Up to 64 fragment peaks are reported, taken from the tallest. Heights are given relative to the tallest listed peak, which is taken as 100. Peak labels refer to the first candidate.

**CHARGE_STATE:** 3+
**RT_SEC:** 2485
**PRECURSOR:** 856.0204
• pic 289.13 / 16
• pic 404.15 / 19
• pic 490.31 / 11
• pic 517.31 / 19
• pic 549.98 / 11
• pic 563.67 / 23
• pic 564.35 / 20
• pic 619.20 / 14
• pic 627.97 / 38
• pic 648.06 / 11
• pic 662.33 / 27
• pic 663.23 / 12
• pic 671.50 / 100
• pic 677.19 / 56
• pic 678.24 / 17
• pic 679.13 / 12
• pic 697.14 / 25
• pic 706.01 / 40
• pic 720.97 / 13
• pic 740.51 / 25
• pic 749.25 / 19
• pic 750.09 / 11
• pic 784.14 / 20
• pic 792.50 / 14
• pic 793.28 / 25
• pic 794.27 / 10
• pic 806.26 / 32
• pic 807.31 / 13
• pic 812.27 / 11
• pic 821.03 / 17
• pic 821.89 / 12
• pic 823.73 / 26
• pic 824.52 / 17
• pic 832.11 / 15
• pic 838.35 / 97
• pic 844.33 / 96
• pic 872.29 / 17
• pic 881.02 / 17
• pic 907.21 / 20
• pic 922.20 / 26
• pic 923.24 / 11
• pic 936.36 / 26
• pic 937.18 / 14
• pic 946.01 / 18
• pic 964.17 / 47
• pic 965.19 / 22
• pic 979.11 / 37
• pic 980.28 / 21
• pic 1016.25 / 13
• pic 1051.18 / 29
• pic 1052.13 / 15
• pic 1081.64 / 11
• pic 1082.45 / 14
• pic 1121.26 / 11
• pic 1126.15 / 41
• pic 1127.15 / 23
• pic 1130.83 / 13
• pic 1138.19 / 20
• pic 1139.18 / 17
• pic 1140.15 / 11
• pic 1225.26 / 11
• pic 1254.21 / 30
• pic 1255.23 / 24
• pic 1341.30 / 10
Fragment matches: y2 +NR = 289.13, y3 +D = 404.15, y5 +C(cam)L = 677.19, y6 +E = 806.26, y7 +T = 907.21, y8 +G = 964.17, y9 +S = 1051.18, y10 +S = 1138.19, y11 +S = 1225.26, y13 2+ +QS = 720.97, b5 = 922.20, b6 +G = 979.11, b7 +F = 1126.15, b8 +Q = 1254.21, b9 +S = 1341.30, b14 2+ = 881.02, b17 2+ +EC(cam)L = 1081.64, b11-H2O 2+ = 749.25, y5 isotope = 678.24, y6 isotope = 807.31, b5 isotope = 923.24, y8 isotope = 965.19, b6 isotope = 980.28, y9 isotope = 1052.13, b7 isotope = 1127.15, y10 isotope = 1139.18, b8 isotope = 1255.23
ID: (tmt)-C(cam)EC(cam)NEGFQSSSSGTEC(cam)LDNR
Estimated confidence: 99%
Modifications: a TMT 6/10/11-plex tag on the N-terminus, carbamidomethylation on C1, carbamidomethylation on C3 and carbamidomethylation on C16
Chemical formula: C96[13C]4H157N30[15N]O42S3
Theoretical neutral mass: 2565.0369 Da
Mass error: +1.0 ppm
Bond coverage: 13 of 19
Measured neutral mass: 2565.039 Da

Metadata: The specimen is from Homo sapiens. Conditions of this sample: run type: fraction series; material: hiPSC-derived pancreatic endocrine cells and adult pancreatic islets (mixed in TMT pool); extract: basic pH reversed-phase peptide fraction. The peptides come from proteins digested with trypsin. Note that the data were acquired on Orbitrap Fusion with CID fragmentation. MS2 resolution: low (0.5 m/z tolerance).